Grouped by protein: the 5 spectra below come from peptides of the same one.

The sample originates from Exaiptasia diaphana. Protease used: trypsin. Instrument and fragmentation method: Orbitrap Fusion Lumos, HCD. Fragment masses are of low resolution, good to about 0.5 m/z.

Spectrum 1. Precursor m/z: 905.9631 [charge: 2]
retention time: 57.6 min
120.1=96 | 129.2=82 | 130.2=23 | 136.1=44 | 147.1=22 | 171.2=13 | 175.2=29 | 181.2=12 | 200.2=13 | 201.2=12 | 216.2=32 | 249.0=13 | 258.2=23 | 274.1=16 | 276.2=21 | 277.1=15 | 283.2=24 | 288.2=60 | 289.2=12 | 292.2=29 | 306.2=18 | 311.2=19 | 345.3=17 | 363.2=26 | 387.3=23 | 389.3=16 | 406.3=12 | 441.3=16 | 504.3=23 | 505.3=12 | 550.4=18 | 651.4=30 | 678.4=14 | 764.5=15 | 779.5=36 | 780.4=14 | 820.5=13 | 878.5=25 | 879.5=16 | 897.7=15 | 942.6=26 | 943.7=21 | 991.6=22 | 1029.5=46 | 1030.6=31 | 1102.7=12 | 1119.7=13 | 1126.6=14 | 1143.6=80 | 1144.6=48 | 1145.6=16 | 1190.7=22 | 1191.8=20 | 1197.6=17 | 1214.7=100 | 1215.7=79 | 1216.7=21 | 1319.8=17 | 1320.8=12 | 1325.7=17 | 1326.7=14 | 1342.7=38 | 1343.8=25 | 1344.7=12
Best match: SKFEEAQLNLFDLEK (very strong, 99%)
Peaks accounted for: 120.1 imm F, 129.2 y1-18, 1143.6 b10-17, 1144.6 b10-17 isotope, 1029.5 b9-18, 216.2 b2, 1030.6 b9-18 isotope, 651.4 y5, 363.2 b3, 878.5 y7, 504.3 y4, 258.2 y2-18, 991.6 y8, 147.1 y1, 1190.7 y10, 276.2 y2, 1191.8 y10 isotope, 345.3 b3-18, 1319.8 y11, 389.3 y3, 879.5 y7 isotope, 764.5 y6, 820.5 b7, 1119.7 y9, 1320.8 y11 isotope

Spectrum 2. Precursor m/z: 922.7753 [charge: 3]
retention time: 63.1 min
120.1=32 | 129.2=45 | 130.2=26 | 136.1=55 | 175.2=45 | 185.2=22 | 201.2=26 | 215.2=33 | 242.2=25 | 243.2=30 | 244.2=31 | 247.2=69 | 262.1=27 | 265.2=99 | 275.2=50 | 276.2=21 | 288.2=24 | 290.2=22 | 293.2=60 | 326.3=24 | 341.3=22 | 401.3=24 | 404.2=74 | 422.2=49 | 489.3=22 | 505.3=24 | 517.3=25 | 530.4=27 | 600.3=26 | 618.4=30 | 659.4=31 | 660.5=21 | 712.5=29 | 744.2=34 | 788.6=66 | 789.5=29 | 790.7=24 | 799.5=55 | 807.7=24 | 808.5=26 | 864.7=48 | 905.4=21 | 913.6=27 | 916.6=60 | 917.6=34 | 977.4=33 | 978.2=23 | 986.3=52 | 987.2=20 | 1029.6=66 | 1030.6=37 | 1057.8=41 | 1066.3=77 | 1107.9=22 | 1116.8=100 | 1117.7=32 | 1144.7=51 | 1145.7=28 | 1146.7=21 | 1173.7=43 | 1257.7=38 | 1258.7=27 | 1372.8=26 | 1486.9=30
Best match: EYELTC[Carbamidomethyl]ENLQNDLDLKEEELIR (very strong, 99%)
Peaks accounted for: 1116.8 y18^2, 265.2 a2, 1066.3 y17^2, 404.2 b3-18, 1029.6 y8, 788.6 y6, 293.2 b2, 916.6 y7, 136.1 imm Y, 986.3 y16^2, 1144.7 y9, 275.2 b2-18, 422.2 b3, 864.7 y14^2, 175.2 y1, 1257.7 y10, 1030.6 y8 isotope, 917.6 y7 isotope, 744.2 y12^2, 659.4 y5, 618.4 b5-18, 1486.9 y12, 789.5 y6 isotope, 1145.7 y9 isotope, 530.4 y4, 1258.7 y10 isotope, 201.2 y3^2, 1372.8 y11, 517.3 b4-18, 288.2 y2, 401.3 y3

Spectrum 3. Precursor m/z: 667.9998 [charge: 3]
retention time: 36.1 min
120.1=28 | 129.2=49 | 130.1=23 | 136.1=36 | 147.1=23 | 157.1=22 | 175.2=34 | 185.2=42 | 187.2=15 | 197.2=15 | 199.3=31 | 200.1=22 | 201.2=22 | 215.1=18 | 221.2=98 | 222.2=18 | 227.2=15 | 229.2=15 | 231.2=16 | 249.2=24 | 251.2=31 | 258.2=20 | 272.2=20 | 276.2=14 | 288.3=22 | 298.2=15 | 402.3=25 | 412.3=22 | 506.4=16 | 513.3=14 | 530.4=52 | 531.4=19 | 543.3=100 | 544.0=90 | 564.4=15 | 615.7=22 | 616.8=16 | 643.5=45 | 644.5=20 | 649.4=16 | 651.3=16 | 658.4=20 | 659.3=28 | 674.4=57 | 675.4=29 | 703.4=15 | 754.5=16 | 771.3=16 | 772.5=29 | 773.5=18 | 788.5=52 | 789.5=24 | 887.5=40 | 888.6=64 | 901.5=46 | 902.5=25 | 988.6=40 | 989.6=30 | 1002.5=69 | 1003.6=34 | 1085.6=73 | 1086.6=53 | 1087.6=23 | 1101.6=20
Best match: LHKEYTEVDDELQNIR (very strong, 99%)
Peaks accounted for: 1002.5 y8, 530.4 y4, 901.5 b7, 643.5 y5, 887.5 y7, 136.1 imm Y, 175.2 y1, 1003.6 y8 isotope, 251.2 b2, 772.5 y6 or b6, 902.5 b7 isotope, 402.3 y3, 615.7 y10^2 or b10^2, 288.3 y2, 644.5 y5 isotope, 1101.6 y9, 531.4 y4 isotope, 754.5 b6-18 or y6-18, 513.3 y4-17

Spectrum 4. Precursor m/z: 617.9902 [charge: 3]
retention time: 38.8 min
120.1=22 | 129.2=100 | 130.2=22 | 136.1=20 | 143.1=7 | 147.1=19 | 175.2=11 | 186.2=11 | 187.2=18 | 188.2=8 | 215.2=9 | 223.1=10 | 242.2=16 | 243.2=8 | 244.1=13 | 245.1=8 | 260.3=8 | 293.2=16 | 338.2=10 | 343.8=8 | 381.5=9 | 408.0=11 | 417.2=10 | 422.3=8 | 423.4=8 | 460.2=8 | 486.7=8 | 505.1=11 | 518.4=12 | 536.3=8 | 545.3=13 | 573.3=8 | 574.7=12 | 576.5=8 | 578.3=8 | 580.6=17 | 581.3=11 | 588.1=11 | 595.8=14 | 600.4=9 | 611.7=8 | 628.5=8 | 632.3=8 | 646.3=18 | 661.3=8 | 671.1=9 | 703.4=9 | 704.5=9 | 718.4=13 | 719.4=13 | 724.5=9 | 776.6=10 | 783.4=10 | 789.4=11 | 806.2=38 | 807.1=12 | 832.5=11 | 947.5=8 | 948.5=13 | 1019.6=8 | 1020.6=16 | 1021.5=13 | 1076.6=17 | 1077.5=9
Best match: LKYEEIEDEKDSLIK (very strong, 99%)
Peaks accounted for: 129.2 y1-18, 806.2 y13^2, 136.1 imm Y, 147.1 y1, 646.3 b5-17, 580.6 y14^3, 1076.6 y9, 242.2 b2, 1020.6 b8, 595.8 y10^2, 1021.5 b8 isotope, 832.5 y7, 776.6 b6, 417.2 y7^2, 724.5 y12^2, 1077.5 y9 isotope, 703.4 y6, 460.2 y4, 260.3 y2, 947.5 y8

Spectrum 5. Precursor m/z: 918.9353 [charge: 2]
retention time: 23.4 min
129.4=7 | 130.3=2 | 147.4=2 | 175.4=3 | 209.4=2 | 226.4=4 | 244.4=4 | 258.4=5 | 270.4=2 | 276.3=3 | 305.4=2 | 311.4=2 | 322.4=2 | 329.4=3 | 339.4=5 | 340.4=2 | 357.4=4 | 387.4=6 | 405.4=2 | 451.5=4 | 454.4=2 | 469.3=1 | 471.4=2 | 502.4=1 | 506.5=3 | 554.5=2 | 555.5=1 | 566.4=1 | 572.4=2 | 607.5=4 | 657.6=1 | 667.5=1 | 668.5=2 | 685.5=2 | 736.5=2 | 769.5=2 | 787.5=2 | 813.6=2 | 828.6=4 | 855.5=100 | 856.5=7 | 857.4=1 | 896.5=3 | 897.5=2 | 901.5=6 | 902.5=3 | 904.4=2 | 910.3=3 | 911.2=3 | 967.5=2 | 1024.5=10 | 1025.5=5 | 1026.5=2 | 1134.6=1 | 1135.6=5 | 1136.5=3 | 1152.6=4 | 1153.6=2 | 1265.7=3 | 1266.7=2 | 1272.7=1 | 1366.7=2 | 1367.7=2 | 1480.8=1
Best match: DKLNTLQGAC[Carbamidomethyl]ETTEEK (very strong, 99%)
Peaks accounted for: 1024.5 y9, 129.4 y1-18, 387.4 y3-18, 1135.6 y10-17, 258.4 y2-18, 1025.5 y9 isotope, 339.4 b3-18, 357.4 b3, 244.4 b2, 226.4 b2-18, 1152.6 y10, 607.5 y5, 896.5 y7, 1265.7 y11, 910.3 p-18^2, 506.5 y4, 329.4 a3, 1136.5 y10-17 isotope, 276.3 y2, 1153.6 y10 isotope, 1266.7 y11 isotope, 147.4 y1, 897.5 y7 isotope, 685.5 b6, 454.4 b4-17, 471.4 b4, 554.5 b5-18, 736.5 y6, 668.5 b6-17

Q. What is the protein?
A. Uncharacterized protein (A0A913XP83).

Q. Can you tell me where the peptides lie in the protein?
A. SKFEEAQLNLFDLEK (52-66), DKLNTLQGACETTEEK (73-88), EYELTCENLQNDLDLKEEELIR (189-210), LHKEYTEVDDELQNIR (757-772), LKYEEIEDEKDSLIK (850-864).

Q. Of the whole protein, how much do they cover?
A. In residues: 84 of 1460, or 6%.